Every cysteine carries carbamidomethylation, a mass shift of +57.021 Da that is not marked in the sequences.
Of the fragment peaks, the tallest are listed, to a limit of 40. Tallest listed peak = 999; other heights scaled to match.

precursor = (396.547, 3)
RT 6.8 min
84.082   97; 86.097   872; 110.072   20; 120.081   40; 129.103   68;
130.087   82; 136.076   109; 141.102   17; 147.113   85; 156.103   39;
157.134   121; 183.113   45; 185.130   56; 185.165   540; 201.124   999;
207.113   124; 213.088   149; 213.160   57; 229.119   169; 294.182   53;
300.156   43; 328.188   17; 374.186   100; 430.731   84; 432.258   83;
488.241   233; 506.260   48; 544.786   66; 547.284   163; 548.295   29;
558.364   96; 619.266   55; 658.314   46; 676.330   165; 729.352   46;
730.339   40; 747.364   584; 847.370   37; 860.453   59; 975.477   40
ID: VIDIAEDREK (very high)
Matched intensity: 85% | Backbone bonds with an ion: 8 of 9
What each peak is: 201.124 int ID-CO | 86.097 immonium L/I | 747.364 y6+ | 185.165 a2+ | 488.241 y8++ | 229.119 int ID | 676.330 y5+ | 547.284 y4+ | 157.134 int IA-CO | 374.186 y6++ | 84.082 immonium K-NH3 | 147.113 y1+ | 430.731 y7++ | 432.258 y3+ | 130.087 y1-NH3+ | 129.103 y1-H2O+ | 544.786 y9++ | 860.453 y7+ | 213.160 b2+ | 185.130 int IA | 729.352 y6-H2O+ | 658.314 y5-H2O+ | 300.156 int DIA | 975.477 y8+ | 730.339 y6-NH3+ | 328.188 b3+

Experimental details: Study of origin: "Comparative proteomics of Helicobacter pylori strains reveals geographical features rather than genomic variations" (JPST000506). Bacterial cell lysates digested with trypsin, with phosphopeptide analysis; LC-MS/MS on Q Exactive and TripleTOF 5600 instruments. Proteins were subjected to digestion with trypsin.